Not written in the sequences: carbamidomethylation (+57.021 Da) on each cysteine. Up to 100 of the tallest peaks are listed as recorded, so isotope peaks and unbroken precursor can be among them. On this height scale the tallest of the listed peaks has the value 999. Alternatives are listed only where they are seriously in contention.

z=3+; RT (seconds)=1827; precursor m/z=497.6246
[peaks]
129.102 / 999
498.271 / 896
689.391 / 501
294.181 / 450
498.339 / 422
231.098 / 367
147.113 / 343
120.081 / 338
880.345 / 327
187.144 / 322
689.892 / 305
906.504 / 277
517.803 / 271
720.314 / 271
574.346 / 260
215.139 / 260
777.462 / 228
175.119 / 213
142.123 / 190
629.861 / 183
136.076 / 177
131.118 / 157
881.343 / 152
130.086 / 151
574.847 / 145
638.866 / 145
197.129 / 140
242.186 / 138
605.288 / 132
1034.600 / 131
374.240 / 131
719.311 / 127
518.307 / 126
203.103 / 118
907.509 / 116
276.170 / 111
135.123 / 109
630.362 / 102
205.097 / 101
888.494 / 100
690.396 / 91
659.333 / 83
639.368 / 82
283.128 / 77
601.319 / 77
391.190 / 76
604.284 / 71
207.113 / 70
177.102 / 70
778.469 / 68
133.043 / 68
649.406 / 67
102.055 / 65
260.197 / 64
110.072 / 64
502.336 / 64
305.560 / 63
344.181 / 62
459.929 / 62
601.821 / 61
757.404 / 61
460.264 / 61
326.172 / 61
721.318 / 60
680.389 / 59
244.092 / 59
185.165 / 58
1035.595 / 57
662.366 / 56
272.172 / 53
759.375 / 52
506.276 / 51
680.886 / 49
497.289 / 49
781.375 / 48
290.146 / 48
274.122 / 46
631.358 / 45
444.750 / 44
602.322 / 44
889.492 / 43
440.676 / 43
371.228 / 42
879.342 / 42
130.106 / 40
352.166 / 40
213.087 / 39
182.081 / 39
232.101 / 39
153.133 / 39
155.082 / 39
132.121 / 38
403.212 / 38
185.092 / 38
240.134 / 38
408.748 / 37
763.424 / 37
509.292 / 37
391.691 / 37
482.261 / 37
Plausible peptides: {"ITEIKEGAFKNLK": "very high, 99%"}
Calculated mass: 1489.8504 Da | Error: +1.0 ppm | Bond coverage: 11 of 12 | Source protein: Decorin (Dcn, P28654) | Location: 88-100 | Taxon: Mus musculus | Observed mass: 1489.852 Da | Order not shown by the fragments: G7-A8
Fragment ions:
129.102: y(1)-H2O
689.391: y(12)++
231.098: int(TE)
147.113: y(1)
120.081: imm(F)
187.144: a(2)
689.892: y(12)++ 13C
906.504: y(8)
517.803: y(9)++
574.346: y(10)++
215.139: b(2)
777.462: y(7)
629.861: y(11)-H2O++
130.086: y(1)-NH3
574.847: y(10)++ 13C
638.866: y(11)++
197.129: b(2)-H2O
242.186: y(2)-H2O
1034.600: y(9)
374.240: y(3)
518.307: y(9)++ 13C
203.103: int(TE-CO)
907.509: y(8) 13C
276.170: int(FK)
630.362: y(11)-H2O++ 13C
888.494: y(8)-H2O
690.396: y(12)++ 13C2
639.368: y(11)++ 13C
778.469: y(7) 13C
649.406: y(5)
102.055: imm(E)
260.197: y(2)
502.336: y(4)
344.181: b(3)
459.929: y(12)+++
460.264: y(12)+++ 13C
326.172: b(3)-H2O
680.389: y(12)-H2O++
1035.595: y(9) 13C
680.886: y(12)-H2O++ 13C
444.750: y(8)-H2O++
889.492: y(8)-H2O 13C
371.228: int(EIK)
130.106: y(1)-H2O 13C
213.087: int(TE-H2O)
232.101: int(TE) 13C
509.292: y(9)-NH3++

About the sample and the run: The sample originates from Mus musculus. Digestion: trypsin. Fragmented by HCD.